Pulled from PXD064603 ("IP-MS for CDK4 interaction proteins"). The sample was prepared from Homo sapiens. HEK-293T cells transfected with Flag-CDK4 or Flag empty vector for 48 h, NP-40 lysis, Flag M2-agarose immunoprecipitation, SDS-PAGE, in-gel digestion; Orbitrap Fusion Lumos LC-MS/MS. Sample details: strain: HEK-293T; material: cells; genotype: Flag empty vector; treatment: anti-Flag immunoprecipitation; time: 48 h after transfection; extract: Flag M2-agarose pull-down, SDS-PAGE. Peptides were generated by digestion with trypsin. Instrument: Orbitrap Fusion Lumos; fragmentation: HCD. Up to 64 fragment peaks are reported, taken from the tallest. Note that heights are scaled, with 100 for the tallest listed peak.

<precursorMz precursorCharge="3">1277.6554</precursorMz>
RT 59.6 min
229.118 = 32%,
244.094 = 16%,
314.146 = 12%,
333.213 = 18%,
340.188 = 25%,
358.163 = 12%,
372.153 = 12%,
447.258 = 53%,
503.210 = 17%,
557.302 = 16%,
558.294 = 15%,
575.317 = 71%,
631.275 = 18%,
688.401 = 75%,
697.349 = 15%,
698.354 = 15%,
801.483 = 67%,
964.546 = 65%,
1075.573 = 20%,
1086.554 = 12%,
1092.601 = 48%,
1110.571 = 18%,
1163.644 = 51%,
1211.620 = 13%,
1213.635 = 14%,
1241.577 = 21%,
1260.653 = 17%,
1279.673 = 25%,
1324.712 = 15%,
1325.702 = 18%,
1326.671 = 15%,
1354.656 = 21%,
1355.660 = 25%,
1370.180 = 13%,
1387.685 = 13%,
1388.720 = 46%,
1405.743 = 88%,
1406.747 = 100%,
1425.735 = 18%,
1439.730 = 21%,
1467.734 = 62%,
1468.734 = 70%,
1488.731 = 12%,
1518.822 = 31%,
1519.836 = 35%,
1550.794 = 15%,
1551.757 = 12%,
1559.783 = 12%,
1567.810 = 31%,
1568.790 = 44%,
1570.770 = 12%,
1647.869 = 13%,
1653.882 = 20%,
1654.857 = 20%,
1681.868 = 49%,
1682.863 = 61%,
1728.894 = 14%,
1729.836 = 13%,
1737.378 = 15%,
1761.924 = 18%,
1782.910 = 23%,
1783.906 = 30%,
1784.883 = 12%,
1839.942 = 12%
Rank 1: IDEPLEGSEDRIITITGTQDQIQNAQYLLQNSVK picked at isotope +1 - 0.50 / IDEPLEGSEDRIITITGTQ[Deamidated]DQIQNAQYLLQNSVK - 0.20 / IDEPLEGSEDRIITITGTQDQ[Deamidated]IQNAQYLLQNSVK - 0.10
Protein: Heterogeneous nuclear ribonucleoprotein K (HNRNPK, P61978); Position in protein: 423-456; Taxon: Homo sapiens
Fragment assignments (first sequence): {"229.118": "b(2)", "244.094": "internal-QD", "314.146": "internal-QNA", "333.213": "y(3)", "340.188": "internal-EPL", "358.163": "b(3)", "372.153": "internal-QDQ", "447.258": "y(4)", "557.302": "y(5)-18", "558.294": "y(5)-17", "575.317": "y(5)", "688.401": "y(6)", "697.349": "b(6)", "698.354": "b(6)+i", "801.483": "y(7)", "964.546": "y(8)", "1075.573": "y(9)-17", "1092.601": "y(9)", "1163.644": "y(10)", "1241.577": "b(11)", "1260.653": "y(11)-17", "1354.656": "b(12)", "1355.660": "b(12)+i", "1388.720": "y(12)-17", "1405.743": "y(12)", "1406.747": "y(12)+i", "1467.734": "b(13)", "1468.734": "b(13)+i", "1518.822": "y(13)", "1519.836": "y(13)+i", "1550.794": "b(14)-18", "1551.757": "b(14)-17", "1568.790": "b(14)", "1653.882": "a(15)", "1681.868": "b(15)", "1682.863": "b(15)+i", "1761.924": "y(15)", "1782.910": "b(16)", "1783.906": "b(32)-18(2+)", "1839.942": "b(17)"}